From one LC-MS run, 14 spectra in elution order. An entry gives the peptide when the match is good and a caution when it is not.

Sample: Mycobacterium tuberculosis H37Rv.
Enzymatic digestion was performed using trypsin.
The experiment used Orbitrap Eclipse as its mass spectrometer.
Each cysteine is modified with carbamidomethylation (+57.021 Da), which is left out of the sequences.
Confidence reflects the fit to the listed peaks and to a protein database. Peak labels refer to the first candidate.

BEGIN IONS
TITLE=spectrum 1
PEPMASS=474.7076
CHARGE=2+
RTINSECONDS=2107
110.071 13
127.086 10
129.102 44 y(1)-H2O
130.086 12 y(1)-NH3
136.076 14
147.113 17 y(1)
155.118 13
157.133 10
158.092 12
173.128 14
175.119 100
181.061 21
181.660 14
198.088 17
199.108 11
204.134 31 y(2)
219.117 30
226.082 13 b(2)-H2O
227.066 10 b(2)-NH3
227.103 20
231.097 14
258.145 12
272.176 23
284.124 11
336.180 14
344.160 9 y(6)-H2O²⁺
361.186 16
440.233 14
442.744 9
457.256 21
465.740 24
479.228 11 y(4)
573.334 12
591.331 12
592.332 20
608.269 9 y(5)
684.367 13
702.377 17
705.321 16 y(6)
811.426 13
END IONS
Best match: QDPEGW[Dioxidation]GK (highly likely)
Intensity explained: 24%

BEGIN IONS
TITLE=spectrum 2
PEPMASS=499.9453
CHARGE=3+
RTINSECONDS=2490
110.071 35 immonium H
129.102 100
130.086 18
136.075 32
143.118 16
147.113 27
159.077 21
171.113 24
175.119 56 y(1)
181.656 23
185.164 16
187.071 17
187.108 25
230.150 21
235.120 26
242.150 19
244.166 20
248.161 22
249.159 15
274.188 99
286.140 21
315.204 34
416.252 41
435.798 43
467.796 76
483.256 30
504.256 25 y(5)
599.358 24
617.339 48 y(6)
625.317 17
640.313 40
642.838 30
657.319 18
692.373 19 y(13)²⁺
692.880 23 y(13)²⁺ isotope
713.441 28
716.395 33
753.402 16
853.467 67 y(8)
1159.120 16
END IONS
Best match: LSDTKVHVLNASGR with an M+1 precursor (highly likely)
Intensity explained: 21%

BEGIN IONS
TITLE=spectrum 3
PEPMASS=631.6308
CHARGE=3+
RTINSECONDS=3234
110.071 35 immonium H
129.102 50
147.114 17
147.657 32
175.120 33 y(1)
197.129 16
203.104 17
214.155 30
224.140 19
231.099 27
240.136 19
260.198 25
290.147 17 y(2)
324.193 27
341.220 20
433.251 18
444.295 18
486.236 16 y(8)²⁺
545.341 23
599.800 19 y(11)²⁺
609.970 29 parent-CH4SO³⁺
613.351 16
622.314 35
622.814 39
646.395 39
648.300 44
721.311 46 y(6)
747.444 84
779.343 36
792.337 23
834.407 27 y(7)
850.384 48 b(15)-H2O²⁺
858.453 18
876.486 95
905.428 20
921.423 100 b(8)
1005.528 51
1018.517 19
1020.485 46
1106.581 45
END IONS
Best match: RDQM[Oxidation]FAGVHINTSEDR with an M+1 precursor (more likely than not)

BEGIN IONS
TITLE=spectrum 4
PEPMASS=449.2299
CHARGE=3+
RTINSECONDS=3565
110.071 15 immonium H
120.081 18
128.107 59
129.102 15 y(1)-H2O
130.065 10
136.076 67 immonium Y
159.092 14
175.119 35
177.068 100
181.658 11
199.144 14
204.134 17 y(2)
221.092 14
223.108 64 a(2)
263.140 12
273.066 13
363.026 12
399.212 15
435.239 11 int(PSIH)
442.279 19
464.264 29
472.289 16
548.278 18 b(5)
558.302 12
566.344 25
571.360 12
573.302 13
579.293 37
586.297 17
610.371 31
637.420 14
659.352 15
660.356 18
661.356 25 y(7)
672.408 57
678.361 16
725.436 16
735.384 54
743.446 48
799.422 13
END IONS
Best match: SYPSIHIAGTN[Deamidated]GK (less likely); CGRAVRPTSEGR (less likely)
Another sequence also explains some of the peaks.

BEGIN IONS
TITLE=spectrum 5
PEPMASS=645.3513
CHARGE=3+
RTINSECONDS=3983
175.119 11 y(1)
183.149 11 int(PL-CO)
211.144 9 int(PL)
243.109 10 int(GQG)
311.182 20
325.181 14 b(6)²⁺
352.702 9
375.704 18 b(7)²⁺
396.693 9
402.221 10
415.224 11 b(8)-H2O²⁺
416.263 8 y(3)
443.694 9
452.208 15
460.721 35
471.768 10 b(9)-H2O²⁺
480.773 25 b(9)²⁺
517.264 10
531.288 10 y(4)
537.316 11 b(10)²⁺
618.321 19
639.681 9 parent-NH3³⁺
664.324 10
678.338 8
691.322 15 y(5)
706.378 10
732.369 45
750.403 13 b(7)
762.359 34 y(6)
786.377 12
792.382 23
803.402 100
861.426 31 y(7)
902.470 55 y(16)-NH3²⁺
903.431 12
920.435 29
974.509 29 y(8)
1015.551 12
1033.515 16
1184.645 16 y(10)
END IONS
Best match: LRGQGHTPLLVACDLQR (almost certain)
Intensity explained: 46%

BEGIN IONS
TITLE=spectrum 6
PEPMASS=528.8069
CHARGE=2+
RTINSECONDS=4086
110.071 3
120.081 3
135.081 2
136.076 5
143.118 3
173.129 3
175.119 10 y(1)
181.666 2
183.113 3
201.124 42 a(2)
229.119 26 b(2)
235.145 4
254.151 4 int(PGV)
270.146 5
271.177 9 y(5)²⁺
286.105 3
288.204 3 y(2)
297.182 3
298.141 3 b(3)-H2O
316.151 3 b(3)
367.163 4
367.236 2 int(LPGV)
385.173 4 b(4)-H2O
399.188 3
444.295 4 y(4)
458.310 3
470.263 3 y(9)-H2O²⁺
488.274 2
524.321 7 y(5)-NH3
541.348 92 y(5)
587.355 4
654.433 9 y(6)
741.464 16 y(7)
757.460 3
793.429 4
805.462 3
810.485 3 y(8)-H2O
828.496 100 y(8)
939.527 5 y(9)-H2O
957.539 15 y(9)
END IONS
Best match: VESSLPGVLR (almost certain)
Intensity explained: 85% | Peptide ends: one end was not made by the enzyme

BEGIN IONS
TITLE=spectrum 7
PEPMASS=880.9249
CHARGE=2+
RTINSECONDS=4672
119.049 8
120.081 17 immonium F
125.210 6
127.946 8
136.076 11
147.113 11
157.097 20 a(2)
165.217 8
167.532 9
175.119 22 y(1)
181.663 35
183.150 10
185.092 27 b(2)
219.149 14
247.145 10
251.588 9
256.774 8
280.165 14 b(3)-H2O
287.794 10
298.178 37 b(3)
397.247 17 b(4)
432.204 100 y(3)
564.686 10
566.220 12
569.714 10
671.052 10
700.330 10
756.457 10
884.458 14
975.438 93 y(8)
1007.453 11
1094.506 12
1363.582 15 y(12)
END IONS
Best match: SPIVATTDPSPFDPCR with an M+1 precursor (highly likely)
Intensity explained: 58%

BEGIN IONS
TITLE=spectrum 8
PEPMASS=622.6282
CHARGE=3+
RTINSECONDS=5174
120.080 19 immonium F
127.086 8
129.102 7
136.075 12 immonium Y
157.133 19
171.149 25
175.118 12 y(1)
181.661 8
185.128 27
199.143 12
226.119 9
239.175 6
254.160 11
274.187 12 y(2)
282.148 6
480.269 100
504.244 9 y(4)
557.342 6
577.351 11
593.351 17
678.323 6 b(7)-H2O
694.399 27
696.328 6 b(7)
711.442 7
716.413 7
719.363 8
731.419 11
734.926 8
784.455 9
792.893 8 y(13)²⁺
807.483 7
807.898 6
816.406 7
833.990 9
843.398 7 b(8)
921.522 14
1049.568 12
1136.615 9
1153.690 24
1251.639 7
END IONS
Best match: HSGVDLSFYDQIN[Deamidated]DVR (more likely than not)

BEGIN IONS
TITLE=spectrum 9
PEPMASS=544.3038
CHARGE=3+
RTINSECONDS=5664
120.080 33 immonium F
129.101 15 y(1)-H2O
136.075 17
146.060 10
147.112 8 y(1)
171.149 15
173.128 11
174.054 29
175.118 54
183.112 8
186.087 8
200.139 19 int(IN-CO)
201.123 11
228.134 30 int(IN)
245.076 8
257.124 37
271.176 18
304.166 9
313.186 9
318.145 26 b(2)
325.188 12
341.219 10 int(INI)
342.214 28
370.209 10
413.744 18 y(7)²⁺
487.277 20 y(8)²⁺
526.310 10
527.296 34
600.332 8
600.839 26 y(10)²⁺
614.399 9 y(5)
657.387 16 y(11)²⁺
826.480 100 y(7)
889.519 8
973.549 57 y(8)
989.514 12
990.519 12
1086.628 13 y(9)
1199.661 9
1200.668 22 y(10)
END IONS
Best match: VW[Dioxidation]INIFPDRPLTK (highly likely)
Intensity explained: 52%

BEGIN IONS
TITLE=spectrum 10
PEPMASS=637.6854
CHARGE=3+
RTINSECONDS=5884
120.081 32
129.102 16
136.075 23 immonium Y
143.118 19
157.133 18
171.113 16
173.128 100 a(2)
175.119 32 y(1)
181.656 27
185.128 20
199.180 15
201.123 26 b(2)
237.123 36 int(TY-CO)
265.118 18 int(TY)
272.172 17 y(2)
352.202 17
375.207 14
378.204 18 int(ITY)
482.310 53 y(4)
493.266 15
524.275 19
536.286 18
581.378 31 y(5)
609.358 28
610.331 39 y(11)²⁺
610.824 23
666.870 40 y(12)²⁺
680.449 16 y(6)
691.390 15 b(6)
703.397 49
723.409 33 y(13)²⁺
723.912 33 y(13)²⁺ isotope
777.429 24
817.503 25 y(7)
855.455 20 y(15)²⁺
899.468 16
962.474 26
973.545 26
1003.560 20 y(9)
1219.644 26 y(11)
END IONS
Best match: SITYLLTDGEHVVPIPR with an M+1 precursor (almost certain)
Intensity explained: 59%

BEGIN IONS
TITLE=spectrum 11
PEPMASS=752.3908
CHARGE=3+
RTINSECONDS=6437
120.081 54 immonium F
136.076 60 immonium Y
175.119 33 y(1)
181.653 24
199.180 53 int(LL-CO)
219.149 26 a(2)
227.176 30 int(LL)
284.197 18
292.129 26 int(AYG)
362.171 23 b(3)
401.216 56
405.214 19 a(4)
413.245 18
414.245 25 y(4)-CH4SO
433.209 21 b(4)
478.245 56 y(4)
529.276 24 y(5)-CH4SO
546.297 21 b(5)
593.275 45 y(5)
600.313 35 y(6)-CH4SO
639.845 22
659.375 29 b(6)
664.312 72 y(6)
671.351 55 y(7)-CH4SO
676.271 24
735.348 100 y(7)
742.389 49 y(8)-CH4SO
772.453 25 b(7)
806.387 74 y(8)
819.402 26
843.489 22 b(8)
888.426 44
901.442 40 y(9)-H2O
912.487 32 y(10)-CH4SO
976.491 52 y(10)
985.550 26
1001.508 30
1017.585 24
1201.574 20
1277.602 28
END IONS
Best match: FVDALLLAGGSAYGLAAADGVM[Oxidation]R with an M+1 precursor (almost certain)
Intensity explained: 75%

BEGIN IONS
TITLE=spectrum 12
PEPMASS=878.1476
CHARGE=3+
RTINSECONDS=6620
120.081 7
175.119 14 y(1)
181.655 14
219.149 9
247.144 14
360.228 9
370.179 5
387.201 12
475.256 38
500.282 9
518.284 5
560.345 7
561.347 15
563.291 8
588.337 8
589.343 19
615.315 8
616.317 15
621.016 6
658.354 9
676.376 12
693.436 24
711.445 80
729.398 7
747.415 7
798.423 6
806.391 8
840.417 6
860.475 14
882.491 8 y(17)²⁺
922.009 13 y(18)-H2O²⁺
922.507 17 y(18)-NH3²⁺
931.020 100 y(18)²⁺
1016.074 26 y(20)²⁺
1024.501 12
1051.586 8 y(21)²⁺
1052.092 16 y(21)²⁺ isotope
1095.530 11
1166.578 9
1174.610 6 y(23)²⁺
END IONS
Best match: ALVDMAGLPPQAAGTVDAALRPIIDR with an M+1 precursor (about even)

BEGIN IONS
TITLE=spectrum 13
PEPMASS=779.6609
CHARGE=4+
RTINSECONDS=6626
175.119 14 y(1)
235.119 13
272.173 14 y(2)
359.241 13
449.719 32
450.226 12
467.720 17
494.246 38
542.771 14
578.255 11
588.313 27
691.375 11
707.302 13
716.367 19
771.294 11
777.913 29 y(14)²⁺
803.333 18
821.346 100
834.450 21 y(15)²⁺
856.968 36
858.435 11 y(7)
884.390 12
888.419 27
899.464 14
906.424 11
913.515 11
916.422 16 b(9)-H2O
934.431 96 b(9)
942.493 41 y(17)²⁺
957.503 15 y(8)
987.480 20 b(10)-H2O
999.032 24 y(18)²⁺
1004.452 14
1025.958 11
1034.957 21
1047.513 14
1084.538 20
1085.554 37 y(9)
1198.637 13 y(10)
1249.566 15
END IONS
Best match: QQTTSTVTSALISELGVEAIQVDDDKLPR with an M+1 precursor (highly likely)
Intensity explained: 39%

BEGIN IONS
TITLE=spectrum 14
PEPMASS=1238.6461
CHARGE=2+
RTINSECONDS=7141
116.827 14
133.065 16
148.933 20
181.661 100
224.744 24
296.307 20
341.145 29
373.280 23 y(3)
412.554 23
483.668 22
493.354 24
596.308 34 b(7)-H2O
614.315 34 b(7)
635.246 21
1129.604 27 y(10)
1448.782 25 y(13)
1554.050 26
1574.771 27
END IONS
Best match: AIADATALTEAGYVGEDVENILLK (about even)